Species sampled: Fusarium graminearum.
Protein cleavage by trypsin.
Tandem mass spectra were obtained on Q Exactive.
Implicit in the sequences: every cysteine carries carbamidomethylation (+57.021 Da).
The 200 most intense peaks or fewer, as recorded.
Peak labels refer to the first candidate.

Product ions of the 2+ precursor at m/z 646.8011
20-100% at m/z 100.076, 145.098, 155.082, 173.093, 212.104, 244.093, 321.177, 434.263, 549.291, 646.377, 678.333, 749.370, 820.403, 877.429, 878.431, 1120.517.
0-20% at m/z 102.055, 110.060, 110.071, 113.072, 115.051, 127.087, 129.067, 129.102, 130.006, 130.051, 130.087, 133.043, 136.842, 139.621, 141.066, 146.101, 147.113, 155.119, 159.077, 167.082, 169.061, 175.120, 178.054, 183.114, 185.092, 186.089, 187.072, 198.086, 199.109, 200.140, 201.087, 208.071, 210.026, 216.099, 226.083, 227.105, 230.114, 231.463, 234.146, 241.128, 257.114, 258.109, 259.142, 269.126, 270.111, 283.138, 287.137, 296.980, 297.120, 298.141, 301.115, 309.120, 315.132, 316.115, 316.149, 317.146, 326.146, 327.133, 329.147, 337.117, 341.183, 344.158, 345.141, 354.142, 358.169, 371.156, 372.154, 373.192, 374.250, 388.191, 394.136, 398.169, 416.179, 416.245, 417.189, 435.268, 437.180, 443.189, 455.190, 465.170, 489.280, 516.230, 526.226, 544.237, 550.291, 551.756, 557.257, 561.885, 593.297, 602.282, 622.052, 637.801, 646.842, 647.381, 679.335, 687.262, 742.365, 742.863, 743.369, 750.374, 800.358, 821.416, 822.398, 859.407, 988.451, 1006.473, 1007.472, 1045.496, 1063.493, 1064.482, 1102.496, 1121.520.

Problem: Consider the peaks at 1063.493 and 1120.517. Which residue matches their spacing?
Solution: Between the peaks lies a gap of 57.024, matching glycine (G), for which the residue mass is 57.021.

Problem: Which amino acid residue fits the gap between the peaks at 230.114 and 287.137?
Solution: Gap 57.023: glycine (G), residue mass 57.021.

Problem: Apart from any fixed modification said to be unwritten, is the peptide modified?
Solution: No, there is none to report.

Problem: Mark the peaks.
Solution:
147.113  y1 +K
234.146  y2 +S
321.177  y3 +S
434.263  y4 +L
549.291  y5 +D
678.333  y6 +E
749.370  y7 +A
820.403  y8 +A
877.429  y9 +G
1006.473  y10 +E
1063.493  y11 +G
1120.517  y12 +G
173.093  b2 +AT
230.114  b3 +G
287.137  b4 +G
416.179  b5 +E
544.237  b7 +GA
129.102  y1-H2O
130.087  y1-NH3
1102.496  y12-H2O
551.756  y12-H2O++
602.282  y13-H2O++
155.082  b2-H2O
212.104  b3-H2O
269.126  b4-H2O
398.169  b5-H2O
455.190  b6-H2O
526.226  b7-H2O
145.098  a2
259.142  a4
637.801  parent-H2O++
115.051  int(GG)
129.067  int(GA)
141.066  int(TG-H2O)
159.077  int(TG)
169.061  int(GE-H2O)
187.072  int(GE)
198.086  int(TGG-H2O)
201.087  int(AE)
216.099  int(TGG)
226.083  int(GGE-H2O)
244.093  int(GGE)
258.109  int(EGA)
298.141  int(DLS-H2O)
301.115  int(GGEG)
315.132  int(GEGA)
316.115  int(AED)
316.149  int(DLS)
329.147  int(EGAA)
345.141  int(TGGE)
102.055  Imm-E
146.101  a2 isotope
435.268  y4 isotope
550.291  y5 isotope
679.335  y6 isotope
750.374  y7 isotope
878.431  y9 isotope
1007.472  y10 isotope
1121.520  y12 isotope

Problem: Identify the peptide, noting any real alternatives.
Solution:
1) ATGGEGAAEDLSSK, 99%

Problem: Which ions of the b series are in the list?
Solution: b2, b3, b4, b5 and b7.

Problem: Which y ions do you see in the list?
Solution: y1, y2, y3, y4, y5, y6, y7, y8, y9, y10, y11 and y12.

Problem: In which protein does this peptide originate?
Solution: Coatomer subunit beta (FUG_LOCUS55398, A0A2H3FZX8, Gibberella zeae), residues 707 to 720.